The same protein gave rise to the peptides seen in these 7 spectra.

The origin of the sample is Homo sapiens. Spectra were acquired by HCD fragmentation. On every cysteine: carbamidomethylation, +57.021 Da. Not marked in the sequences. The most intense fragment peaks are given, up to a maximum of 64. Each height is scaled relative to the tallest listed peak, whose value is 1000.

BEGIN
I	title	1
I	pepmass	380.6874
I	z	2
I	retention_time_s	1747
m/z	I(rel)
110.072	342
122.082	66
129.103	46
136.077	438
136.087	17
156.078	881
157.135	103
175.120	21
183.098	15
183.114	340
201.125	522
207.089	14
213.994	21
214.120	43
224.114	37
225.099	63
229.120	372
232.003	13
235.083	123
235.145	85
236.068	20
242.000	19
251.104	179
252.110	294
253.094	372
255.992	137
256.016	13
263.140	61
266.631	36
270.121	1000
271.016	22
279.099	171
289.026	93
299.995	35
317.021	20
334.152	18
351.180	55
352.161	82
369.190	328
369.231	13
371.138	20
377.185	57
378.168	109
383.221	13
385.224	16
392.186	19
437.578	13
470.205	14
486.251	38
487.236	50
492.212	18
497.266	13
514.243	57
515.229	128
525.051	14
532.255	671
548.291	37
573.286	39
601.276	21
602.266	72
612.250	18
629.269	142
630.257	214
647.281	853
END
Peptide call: LDYVNH
Assignment confidence: 98%
Peak labels: Imm-H at 110.072; Imm-Y at 136.077; y1 at 156.078; a2 at 201.125; int VN at 214.120; b2 at 229.120; int YV-CO at 235.145; int DY-CO at 251.104; y2-H2O at 252.110; y2-NH3 at 253.094; int YV at 263.140; y4++ at 266.631; y2 at 270.121; int DY at 279.099; y3-H2O at 351.180; y3-NH3 at 352.161; y3 at 369.190; int YVN at 377.185; int DYV at 378.168; b3 at 392.186; int DYVN at 492.212; y4-H2O at 514.243; y4-NH3 at 515.229; y4 at 532.255; y5-H2O at 629.269; y5-NH3 at 630.257; y5 at 647.281

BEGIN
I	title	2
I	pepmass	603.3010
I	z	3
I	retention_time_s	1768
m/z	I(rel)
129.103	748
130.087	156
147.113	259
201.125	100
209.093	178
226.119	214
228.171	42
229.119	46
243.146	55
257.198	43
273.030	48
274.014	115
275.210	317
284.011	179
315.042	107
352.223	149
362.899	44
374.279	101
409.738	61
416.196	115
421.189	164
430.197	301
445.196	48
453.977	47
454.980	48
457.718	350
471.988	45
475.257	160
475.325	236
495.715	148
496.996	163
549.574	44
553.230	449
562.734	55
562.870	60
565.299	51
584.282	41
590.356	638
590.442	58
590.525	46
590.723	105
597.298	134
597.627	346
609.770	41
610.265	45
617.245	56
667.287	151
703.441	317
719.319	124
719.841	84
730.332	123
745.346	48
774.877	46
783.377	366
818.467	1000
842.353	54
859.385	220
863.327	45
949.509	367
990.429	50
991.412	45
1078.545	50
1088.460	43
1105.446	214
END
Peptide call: NKKDDEEMDIDTVKK
Assignment confidence: 99%
Peak labels: y1-H2O at 129.103; y1-NH3 at 130.087; y1 at 147.113; int TV at 201.125; b2-NH3 at 226.119; int VK at 228.171; int DI at 229.119; b2 at 243.146; y2-H2O at 257.198; y2 at 275.210; y6++ at 352.223; y3 at 374.279; y7++ at 409.738; b7-H2O++ at 421.189; b7++ at 430.197; int DIDT at 445.196; y8++ at 475.257; y4 at 475.325; b8++ at 495.715; b9++ at 553.230; y5 at 590.356; p-H2O+++ at 597.298; p-NH3+++ at 597.627; b10++ at 609.770; b11++ at 667.287; y6 at 703.441; y12++ at 719.319; b6 at 730.332; y13++ at 783.377; y7 at 818.467; b7-NH3 at 842.353; b7 at 859.385; y8 at 949.509; b8 at 990.429; y9 at 1078.545; b9 at 1105.446

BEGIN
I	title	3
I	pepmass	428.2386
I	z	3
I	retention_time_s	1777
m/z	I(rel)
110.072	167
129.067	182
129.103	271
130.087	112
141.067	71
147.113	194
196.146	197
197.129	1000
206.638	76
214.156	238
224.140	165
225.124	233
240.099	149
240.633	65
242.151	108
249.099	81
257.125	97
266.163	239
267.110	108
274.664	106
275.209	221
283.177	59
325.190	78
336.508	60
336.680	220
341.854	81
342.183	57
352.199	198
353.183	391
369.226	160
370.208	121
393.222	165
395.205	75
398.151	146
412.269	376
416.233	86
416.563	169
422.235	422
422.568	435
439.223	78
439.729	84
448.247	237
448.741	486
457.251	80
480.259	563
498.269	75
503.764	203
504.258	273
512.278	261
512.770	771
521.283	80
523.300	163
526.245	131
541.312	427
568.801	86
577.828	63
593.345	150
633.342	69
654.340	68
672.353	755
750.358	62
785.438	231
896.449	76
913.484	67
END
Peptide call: QLQQIMEHKK
Assignment confidence: 99%
Peak labels: Imm-H at 110.072; y1-H2O at 129.103; y1-NH3 at 130.087; y1 at 147.113; y3++ at 206.638; a2 at 214.156; b2-H2O at 224.140; b2-NH3 at 225.124; b2 at 242.151; int EH-H2O at 249.099; int QQ at 257.125; int HK at 266.163; int EH at 267.110; y2 at 275.209; y5++ at 336.680; b3-H2O at 352.199; b3-NH3 at 353.183; b3 at 370.208; y6++ at 393.222; int EHK at 395.205; int MEH at 398.151; y3 at 412.269; p-H2O+++ at 422.235; p-H2O+++ iso1 at 422.568; y7-H2O++ at 448.247; y7-NH3++ at 448.741; y7++ at 457.251; b4-H2O at 480.259; b4 at 498.269; y8-H2O++ at 512.278; y8-NH3++ at 512.770; y8++ at 521.283; y4-H2O at 523.300; int MEHK at 526.245; y4 at 541.312; b9++ at 568.801; y9++ at 577.828; b5-H2O at 593.345; y5-H2O at 654.340; y5 at 672.353; y6 at 785.438

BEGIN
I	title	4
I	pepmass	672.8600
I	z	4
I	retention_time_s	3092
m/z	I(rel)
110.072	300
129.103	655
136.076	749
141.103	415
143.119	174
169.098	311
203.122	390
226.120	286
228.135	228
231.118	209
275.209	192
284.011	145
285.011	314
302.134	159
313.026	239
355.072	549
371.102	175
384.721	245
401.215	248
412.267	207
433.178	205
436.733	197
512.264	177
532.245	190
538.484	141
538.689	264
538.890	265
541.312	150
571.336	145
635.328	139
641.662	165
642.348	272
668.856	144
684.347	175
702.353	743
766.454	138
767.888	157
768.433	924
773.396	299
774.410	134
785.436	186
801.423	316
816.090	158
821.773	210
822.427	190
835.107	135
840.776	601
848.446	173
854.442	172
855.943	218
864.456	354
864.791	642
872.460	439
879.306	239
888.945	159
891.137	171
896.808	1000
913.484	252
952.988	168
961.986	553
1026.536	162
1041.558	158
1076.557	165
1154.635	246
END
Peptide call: PAGPLTTKPDYAGHQLQQIMEHKK
Assignment confidence: 99%
Peak labels: Imm-H at 110.072; y1-H2O at 129.103; Imm-Y at 136.076; a2 at 141.103; b2 at 169.098; b3 at 226.120; y2 at 275.209; y3 at 412.267; b15+++ at 512.264; y4 at 541.312; b13++ at 635.328; y16+++ at 641.662; b8 at 766.454; b15++ at 767.888; y13++ at 774.410; y6 at 785.436; y21+++ at 821.773; y22+++ at 840.776; y14++ at 855.943; y23+++ at 864.456; y23+++ iso1 at 864.791; p+++ at 896.808; y7 at 913.484; y16-H2O++ at 952.988; y16++ at 961.986; y8 at 1041.558; y18++ at 1076.557; y9 at 1154.635

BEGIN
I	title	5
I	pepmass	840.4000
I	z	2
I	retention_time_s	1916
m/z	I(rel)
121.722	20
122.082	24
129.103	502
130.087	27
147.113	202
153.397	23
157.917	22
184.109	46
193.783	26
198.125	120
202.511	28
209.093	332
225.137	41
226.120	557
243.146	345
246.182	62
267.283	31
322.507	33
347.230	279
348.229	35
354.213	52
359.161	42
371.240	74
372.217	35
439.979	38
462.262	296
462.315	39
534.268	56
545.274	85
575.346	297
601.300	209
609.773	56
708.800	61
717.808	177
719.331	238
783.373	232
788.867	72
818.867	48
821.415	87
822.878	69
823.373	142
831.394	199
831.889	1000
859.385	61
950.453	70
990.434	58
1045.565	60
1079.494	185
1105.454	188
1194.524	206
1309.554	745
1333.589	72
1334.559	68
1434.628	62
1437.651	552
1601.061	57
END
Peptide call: NKKDDEEMDIDTVK
Assignment confidence: 99%
Peak labels: y1-H2O at 129.103; y1-NH3 at 130.087; y1 at 147.113; b2-H2O at 225.137; b2-NH3 at 226.120; b2 at 243.146; y2 at 246.182; y3 at 347.230; b3-NH3 at 354.213; int KDD at 359.161; b3 at 371.240; y4 at 462.262; y5 at 575.346; b5 at 601.300; b10++ at 609.773; b12-H2O++ at 708.800; b12++ at 717.808; y12++ at 719.331; y13++ at 783.373; y7 at 821.415; p-H2O++ at 831.394; p-NH3++ at 831.889; b7 at 859.385; y8 at 950.453; b8 at 990.434; y9 at 1079.494; b9 at 1105.454; y10 at 1194.524; y11 at 1309.554; b11 at 1333.589; b12 at 1434.628; y12 at 1437.651

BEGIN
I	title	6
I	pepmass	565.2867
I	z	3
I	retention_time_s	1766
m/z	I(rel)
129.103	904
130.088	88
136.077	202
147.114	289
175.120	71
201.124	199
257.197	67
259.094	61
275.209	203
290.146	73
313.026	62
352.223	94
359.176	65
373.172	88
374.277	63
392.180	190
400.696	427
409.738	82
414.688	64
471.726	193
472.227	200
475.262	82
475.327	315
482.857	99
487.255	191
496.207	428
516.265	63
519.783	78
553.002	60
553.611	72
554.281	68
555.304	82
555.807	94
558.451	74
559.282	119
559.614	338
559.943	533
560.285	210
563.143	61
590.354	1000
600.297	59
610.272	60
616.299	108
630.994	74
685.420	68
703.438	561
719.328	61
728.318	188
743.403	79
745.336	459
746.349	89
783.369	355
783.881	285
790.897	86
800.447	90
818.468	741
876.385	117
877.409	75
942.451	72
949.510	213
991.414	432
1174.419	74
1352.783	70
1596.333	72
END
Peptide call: KKDDEEMDIDTVKK
Assignment confidence: 99%
Peak labels: b2++ at 129.103; y1-NH3 at 130.088; y1 at 147.114; int TV at 201.124; b2 at 257.197; int EE at 259.094; y2 at 275.209; y6++ at 352.223; b6++ at 373.172; y3 at 374.277; y7++ at 409.738; y8++ at 475.262; y4 at 475.327; b4 at 487.255; b8++ at 496.207; p-H2O+++ at 559.282; p-NH3+++ at 559.614; p-NH3+++ iso1 at 559.943; y5 at 590.354; b10++ at 610.272; b5 at 616.299; y6-H2O at 685.420; y6 at 703.438; y12++ at 719.328; b6-NH3 at 728.318; b6 at 745.336; y13++ at 783.369; y7-H2O at 800.447; y7 at 818.468; b7 at 876.385; y8 at 949.510; b8 at 991.414

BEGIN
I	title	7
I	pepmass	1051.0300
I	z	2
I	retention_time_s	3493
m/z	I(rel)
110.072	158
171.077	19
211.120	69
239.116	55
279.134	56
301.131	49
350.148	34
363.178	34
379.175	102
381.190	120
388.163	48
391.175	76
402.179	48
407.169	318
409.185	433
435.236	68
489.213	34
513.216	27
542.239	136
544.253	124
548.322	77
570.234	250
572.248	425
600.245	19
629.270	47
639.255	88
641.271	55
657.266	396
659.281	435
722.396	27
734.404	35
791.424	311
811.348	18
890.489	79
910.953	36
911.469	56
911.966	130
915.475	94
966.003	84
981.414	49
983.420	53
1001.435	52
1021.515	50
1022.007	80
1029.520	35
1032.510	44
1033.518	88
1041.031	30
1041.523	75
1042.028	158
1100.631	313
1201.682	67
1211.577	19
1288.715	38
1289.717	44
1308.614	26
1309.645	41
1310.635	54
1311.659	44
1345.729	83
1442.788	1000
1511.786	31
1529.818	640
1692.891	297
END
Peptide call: [Acetyl]-QTHYSPGSTPLVGWLRPY
Assignment confidence: 90%
Peak labels: Imm-H at 110.072; b1 at 171.077; int TH-CO at 211.120; int TH at 239.116; y2 at 279.134; int HY at 301.131; a3 at 381.190; int HYS at 388.163; b3-H2O at 391.175; int THY at 402.179; b3 at 409.185; y3 at 435.236; int THYS at 489.213; a4 at 544.253; y4 at 548.322; b4 at 572.248; b5-H2O at 641.271; b5 at 659.281; y5 at 734.404; y6 at 791.424; y7 at 890.489; b16++ at 911.966; y16++ at 915.475; y17++ at 966.003; b9-H2O at 983.420; b9 at 1001.435; p-H2O++ at 1042.028; y9 at 1100.631; y10 at 1201.682; b11 at 1211.577; y11 at 1288.715; y11 iso1 at 1289.717; b12 at 1310.635; y12 at 1345.729; y13 at 1442.788; y14 at 1529.818; y15 at 1692.891

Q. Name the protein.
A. Snurportin-1 (SNUPN, O95149).

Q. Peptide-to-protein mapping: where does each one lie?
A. LDYVNH (56-61), NKKDDEEMDIDTVK (79-92), NKKDDEEMDIDTVKK (79-93), KKDDEEMDIDTVKK (80-93), QTHYSPGSTPLVGWLRPY (263-280), PAGPLTTKPDYAGHQLQQIMEHKK (291-314), QLQQIMEHKK (305-314).

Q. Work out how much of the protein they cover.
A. 63 of the 360 residues, or 18%.